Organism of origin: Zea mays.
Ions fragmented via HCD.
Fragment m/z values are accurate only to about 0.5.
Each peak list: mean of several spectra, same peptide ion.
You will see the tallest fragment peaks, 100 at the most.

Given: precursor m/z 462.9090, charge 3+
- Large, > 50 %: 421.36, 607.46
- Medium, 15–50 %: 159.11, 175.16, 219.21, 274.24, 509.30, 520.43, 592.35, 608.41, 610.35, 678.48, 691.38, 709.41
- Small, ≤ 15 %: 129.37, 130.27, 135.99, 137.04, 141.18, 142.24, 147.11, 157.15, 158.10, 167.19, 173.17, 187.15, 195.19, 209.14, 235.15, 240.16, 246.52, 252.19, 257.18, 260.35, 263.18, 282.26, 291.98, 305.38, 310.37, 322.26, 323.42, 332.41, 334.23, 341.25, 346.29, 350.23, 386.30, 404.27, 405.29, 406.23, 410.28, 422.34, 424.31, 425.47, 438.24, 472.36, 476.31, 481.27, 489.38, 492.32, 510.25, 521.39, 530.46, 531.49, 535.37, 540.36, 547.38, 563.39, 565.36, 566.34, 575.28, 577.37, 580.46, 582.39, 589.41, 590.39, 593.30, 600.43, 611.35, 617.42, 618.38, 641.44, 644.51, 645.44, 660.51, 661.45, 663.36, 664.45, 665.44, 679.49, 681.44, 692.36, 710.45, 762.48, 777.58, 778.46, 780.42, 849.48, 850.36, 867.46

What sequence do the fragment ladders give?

For precursor m/z 462.9090 and charge 3+: neutral mass 1385.705 Da.

y ions read from the C-terminal end; the starting point is water plus a proton (19.018):
y1 175.16: +156.14 = R
y2 274.24: +99.08 = V
y3 421.36: +147.12 = F
y4 520.43: +99.07 = V
y5 607.46: +87.03 = S
y6 678.48: +71.02 = A
y7 777.58: +99.10 = V
Step from the last y ion to MH+: 609.13 = an unresolved gap

b-ion series, N-terminus onward, starting at 1.007 (a proton):
b 187.15: +186.14 = a gap (could be W, or A + D, or E + G, or S + V, in either order)
b 438.24: +251.09 = a gap (could be H + N, in either order)
b 509.30: +71.06 = A
b 610.35: +101.05 = T
b 709.41: +99.06 = V
b 780.42: +71.01 = A
b 867.46: +87.04 = S

That gives [gap 186.14][gap 251.09]ATVASVFVR; these steps do not settle the rest.

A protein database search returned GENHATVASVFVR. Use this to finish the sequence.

GE weighs 186.064, for the gap of 186.14.
NH weighs 251.102, for the gap of 251.09.
The peptide's calculated mass is 1385.705 Da.

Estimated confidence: 0.99
Peak assignments: 175.16: y1+ | 274.24: y2+ | 421.36: y3+ | 520.43: y4+ | 607.46: y5+ | 678.48: y6+ | 777.58: y7+ | 187.15: b2+ | 438.24: b4+ | 509.30: b5+ | 610.35: b6+ | 709.41: b7+ | 780.42: b8+ | 867.46: b9+ | 404.27: y3-NH3+ | 589.41: y5-H2O+ | 660.51: y6-H2O+ | 691.38: b7-H2O+ | 849.48: b9-H2O+ | 159.11: a2+ | 410.28: a4+ | 481.27: a5+ | 592.35: b6-H2O+ or y11-NH3++ | 422.34: y3+ isotope | 510.25: b5+ isotope | 521.39: y4+ isotope | 608.41: y5+ isotope | 611.35: b6+ isotope | 679.49: y6+ isotope | 710.45: b7+ isotope | 850.36: b9-H2O+ isotope